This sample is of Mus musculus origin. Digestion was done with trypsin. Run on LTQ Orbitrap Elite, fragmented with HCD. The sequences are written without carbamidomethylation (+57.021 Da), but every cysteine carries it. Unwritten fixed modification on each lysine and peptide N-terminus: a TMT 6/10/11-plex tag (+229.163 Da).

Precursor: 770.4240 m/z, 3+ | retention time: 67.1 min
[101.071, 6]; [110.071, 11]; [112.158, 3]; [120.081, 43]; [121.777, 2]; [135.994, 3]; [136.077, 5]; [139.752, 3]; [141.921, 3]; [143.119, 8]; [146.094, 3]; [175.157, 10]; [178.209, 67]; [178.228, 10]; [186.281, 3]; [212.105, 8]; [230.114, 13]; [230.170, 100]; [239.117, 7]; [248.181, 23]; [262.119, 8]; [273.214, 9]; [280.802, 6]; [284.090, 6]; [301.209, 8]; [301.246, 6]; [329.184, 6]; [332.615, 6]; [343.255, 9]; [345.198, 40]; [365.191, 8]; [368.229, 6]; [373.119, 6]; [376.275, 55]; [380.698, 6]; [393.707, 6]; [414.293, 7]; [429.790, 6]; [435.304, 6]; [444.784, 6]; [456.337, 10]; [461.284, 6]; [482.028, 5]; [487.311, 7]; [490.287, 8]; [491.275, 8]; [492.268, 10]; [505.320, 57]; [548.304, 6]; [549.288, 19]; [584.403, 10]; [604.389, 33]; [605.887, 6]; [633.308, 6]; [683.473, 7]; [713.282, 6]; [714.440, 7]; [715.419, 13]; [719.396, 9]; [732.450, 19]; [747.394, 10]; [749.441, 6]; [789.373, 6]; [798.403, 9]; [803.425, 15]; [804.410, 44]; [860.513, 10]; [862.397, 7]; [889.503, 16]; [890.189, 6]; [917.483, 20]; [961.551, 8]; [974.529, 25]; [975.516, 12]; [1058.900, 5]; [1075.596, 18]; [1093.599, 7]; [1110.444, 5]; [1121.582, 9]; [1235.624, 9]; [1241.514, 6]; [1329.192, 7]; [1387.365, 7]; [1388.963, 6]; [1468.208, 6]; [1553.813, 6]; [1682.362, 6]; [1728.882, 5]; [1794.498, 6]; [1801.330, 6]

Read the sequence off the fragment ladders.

Precursor m/z 770.4240 at 3+ works out to 2308.250 Da neutral mass.

y ions read from the C-terminal end; the starting point is water plus a proton (19.018):
y1 376.275: +357.257 = K(+229.16)
y2 505.320: +129.045 = E
y3 604.389: +99.069 = V
y4 732.450: +128.061 = Q
y5 860.513: +128.063 = Q
y6 961.551: +101.038 = T
Between the last y ion and the whole peptide (MH+): 1347.71 = a gap of unknown composition

Starting from a proton (1.007), the b series reads from the N-terminus:
b1 345.198: +344.191 = perhaps D, after taking off the terminal +229.16
b2 492.268: +147.070 = F
b3 549.288: +57.020 = G
b5 747.394: +198.106 = a gap that may be P + T (this step gives no order)
b6 804.410: +57.016 = G
b7 917.483: +113.073 = L/I
b9 1121.582: +204.099 = a gap that may be F + G (this step gives no order)
b? 1235.624: +114.042 = perhaps N, or G + G

Given the precursor mass, the b ion at 1235.624 and the y ion at 961.551 break bonds that are 113.09 apart: L/I

Sequence with mass gaps: {344.191}FG{198.106}GL{204.099}{114.042}LTQQVEK. Read L as L or I.

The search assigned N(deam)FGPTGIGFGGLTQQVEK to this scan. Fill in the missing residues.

(tmt)-N(deam) accounts for the 344.191 gap (calc. 344.190).
PT accounts for the 198.106 gap (calc. 198.100).
GF accounts for the 204.099 gap (calc. 204.090).
GG accounts for the 114.042 gap (calc. 114.043).
Calculated mass 2308.247 Da; observed 2308.250 Da.

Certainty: confident, 99%
Fragment ions: Q immonium (101.071), F immonium (120.081), whole tag (230.170), GFG internal (262.119), TGIG internal (329.184), b1 (345.198), y1 (376.275), y2-H2O (487.311), b2 (492.268), y2 (505.320), b3 (549.288), y3 (604.389), y4-H2O (714.440), y4-NH3 (715.419), a5 (719.396), y4 (732.450), b5 (747.394), b6 (804.410), y5 (860.513), a7 (889.503), b7 (917.483), y6 (961.551), b8 (974.529), b9 (1121.582), b11 (1235.624)